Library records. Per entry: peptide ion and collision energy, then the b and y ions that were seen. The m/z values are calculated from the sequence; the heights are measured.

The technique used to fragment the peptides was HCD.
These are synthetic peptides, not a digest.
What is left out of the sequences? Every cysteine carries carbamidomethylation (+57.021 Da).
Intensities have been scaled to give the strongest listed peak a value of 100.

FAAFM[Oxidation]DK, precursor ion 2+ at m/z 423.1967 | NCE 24
147.11 | 2 y1 / 219.11 | 47 b2 / 262.14 | 3 y2 / 278.63 | 1 y4++ / 290.15 | 5 b3 /
314.14 | 2 y5++ / 349.66 | 1 y6++ / 409.18 | 7 y3 / 437.22 | 1 b4 / 556.24 | 18 y4 /
627.28 | 100 y5 / 698.32 | 44 y6

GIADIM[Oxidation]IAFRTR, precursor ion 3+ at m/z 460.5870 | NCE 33
171.11 | 36 b2 / 175.12 | 9 y1 / 242.15 | 3 b3 / 276.17 | 4 y2 / 290.17 | 1 y4++ /
325.69 | 3 y5++ / 357.18 | 1 b4 / 382.23 | 6 y6++ / 432.27 | 1 y3 / 455.75 | 12 y7++ /
512.29 | 42 y8++ / 569.81 | 26 y9++ / 579.34 | 3 y4 / 605.32 | 100 y10++ / 650.37 | 6 y5 /
661.87 | 1 y11++ / 763.46 | 4 y6 / 910.49 | 1 y7

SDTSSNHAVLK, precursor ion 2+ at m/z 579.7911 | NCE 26
147.11 | 25 y1 / 203.07 | 21 b2 / 260.20 | 24 y2 / 304.11 | 12 b3 / 359.27 | 8 y3 /
384.72 | 2 y7++ / 391.15 | 2 b4 / 428.24 | 13 y8++ / 430.30 | 8 y4 / 450.20 | 1 b9++ /
478.18 | 1 b5 / 478.76 | 100 y9++ / 506.74 | 1 b10++ / 536.28 | 15 y10++ / 567.36 | 8 y5 /
592.22 | 1 b6 / 681.40 | 9 y6 / 729.28 | 6 b7 / 768.44 | 21 y7 / 800.32 | 10 b8 /
855.47 | 29 y8 / 899.39 | 26 b9 / 956.52 | 18 y9 / 1012.47 | 24 b10 / 1071.54 | 1 y10

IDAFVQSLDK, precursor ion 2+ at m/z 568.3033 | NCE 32
147.11 | 7 y1 / 229.12 | 100 b2 / 262.14 | 15 y2 / 300.16 | 41 b3 / 345.20 | 1 y6++ /
375.22 | 10 y3 / 418.73 | 2 y7++ / 447.22 | 4 b4 / 454.25 | 1 y8++ / 462.26 | 39 y4 /
546.29 | 1 b5 / 590.31 | 37 y5 / 674.35 | 1 b6 / 689.38 | 68 y6 / 761.38 | 2 b7 /
836.45 | 38 y7 / 907.49 | 68 y8 / 1022.52 | 60 y9

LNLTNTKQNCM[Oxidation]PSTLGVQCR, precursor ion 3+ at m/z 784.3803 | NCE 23
175.12 | 2 y1 / 228.13 | 52 b2 / 335.15 | 5 y2 / 341.22 | 21 b3 / 442.27 | 11 b4 /
463.21 | 17 y3 / 509.26 | 52 y9++ / 556.31 | 5 b5 / 562.28 | 7 y4 / 582.78 | 10 y10++ /
594.30 | 9 b10++ / 619.30 | 49 y5 / 657.36 | 3 b6 / 662.79 | 12 y11++ / 667.81 | 40 b11++ /
716.34 | 2 b12++ / 719.82 | 7 y12++ / 732.38 | 18 y6 / 759.86 | 9 b13++ / 810.38 | 9 b14++ /
833.43 | 20 y7 / 847.89 | 12 y14++ / 866.92 | 11 b15++ / 895.43 | 6 b16++ / 898.42 | 16 y15++ /
913.51 | 5 b8 / 920.46 | 6 y8 / 944.97 | 2 b17++ / 955.44 | 44 y16++ / 1005.96 | 62 y17++ /
1017.51 | 100 y9 / 1027.55 | 7 b9 / 1062.50 | 43 y18++ / 1119.52 | 3 y19++ / 1164.55 | 7 y10 /
1187.58 | 4 b10 / 1334.62 | 15 b11

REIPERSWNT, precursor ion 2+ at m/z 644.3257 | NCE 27
120.07 | 6 y1 / 234.11 | 15 y2 / 286.15 | 22 b2 / 391.22 | 36 b6++ / 399.24 | 48 b3 /
434.74 | 19 b7++ / 527.78 | 16 b8++ / 584.80 | 100 b9++ / 625.33 | 38 b5 / 663.32 | 40 y5 /
889.42 | 64 y7 / 1002.50 | 32 y8 / 1131.54 | 45 y9

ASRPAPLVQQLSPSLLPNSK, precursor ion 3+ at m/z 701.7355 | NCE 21
147.11 | 2 y1 / 234.14 | 2 y2 / 290.66 | 2 b6++ / 315.18 | 4 b3 / 347.21 | 3 b7++ /
348.19 | 1 y3 / 396.74 | 18 b8++ / 428.25 | 48 y8++ / 445.24 | 60 y4 / 460.77 | 31 b9++ /
471.77 | 26 y9++ / 483.27 | 7 b5 / 524.80 | 72 b10++ / 528.31 | 4 y10++ / 558.32 | 14 y5 /
581.34 | 93 b11++ / 592.34 | 6 y11++ / 624.86 | 95 b12++ / 656.37 | 13 y12++ / 671.41 | 5 y6 /
673.38 | 4 b13++ / 693.40 | 24 b7 / 705.90 | 2 y13++ / 716.90 | 3 b14++ / 758.44 | 5 y7 /
773.44 | 12 b15++ / 792.47 | 41 b8 / 829.98 | 28 b16++ / 855.49 | 100 y8 / 895.01 | 1 y17++ /
920.53 | 15 b9 / 935.53 | 1 b18++ / 942.53 | 81 y9 / 1048.59 | 11 b10 / 1055.61 | 25 y10 /
1161.67 | 8 b11 / 1183.67 | 11 y11 / 1248.71 | 12 b12 / 1311.73 | 3 y12

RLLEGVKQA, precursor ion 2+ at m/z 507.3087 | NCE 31
218.11 | 21 y2 / 256.66 | 1 b4++ / 270.19 | 1 b2 / 346.21 | 11 y3 / 383.28 | 3 b3 /
398.76 | 1 b7++ / 462.78 | 63 b8++ / 502.30 | 1 y5 / 512.32 | 13 b4 / 569.34 | 20 b5 /
668.41 | 80 b6 / 744.43 | 1 y7 / 796.50 | 100 b7

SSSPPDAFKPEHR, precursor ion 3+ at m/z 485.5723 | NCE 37
175.07 | 19 b2 / 175.12 | 30 y1 / 269.64 | 14 y4++ / 312.18 | 45 y2 / 333.69 | 4 y5++ /
407.22 | 3 y6++ / 441.22 | 8 y3 / 442.74 | 14 y7++ / 500.25 | 22 y8++ / 538.27 | 100 y4 /
548.78 | 69 y9++ / 597.31 | 50 y10++ / 640.82 | 5 y11++ / 666.37 | 25 y5 / 813.44 | 19 y6 /
884.47 | 25 y7 / 999.50 | 19 y8 / 1096.55 | 39 y9

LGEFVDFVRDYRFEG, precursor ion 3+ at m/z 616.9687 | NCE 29
171.11 | 12 b2 / 300.16 | 7 b3 / 352.15 | 1 y3 / 447.22 | 1 b4 / 471.73 | 1 y7++ /
521.26 | 1 y8++ / 594.79 | 12 y9++ / 652.31 | 16 y10++ / 671.31 | 8 y5 / 671.33 | 8 b11++ /
701.84 | 22 y11++ / 775.38 | 39 y12++ / 786.34 | 1 y6 / 839.90 | 32 y13++ / 868.41 | 100 y14++

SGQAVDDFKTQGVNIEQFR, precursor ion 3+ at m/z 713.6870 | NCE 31
145.06 | 37 b2 / 175.12 | 20 y1 / 273.12 | 100 b3 / 322.19 | 12 y2 / 344.16 | 87 b4 /
403.71 | 2 y6++ / 443.22 | 21 b5 / 450.25 | 25 y3 / 579.29 | 56 y4 / 589.28 | 6 b11++ /
660.36 | 39 y11++ / 692.37 | 41 y5 / 733.89 | 40 y12++ / 791.40 | 20 y13++ / 806.42 | 77 y6 /
848.92 | 79 y14++ / 898.45 | 59 y15++ / 905.48 | 16 y7 / 933.97 | 65 y16++ / 962.51 | 67 y8 /
1090.56 | 29 y9 / 1191.61 | 58 y10 / 1319.71 | 7 y11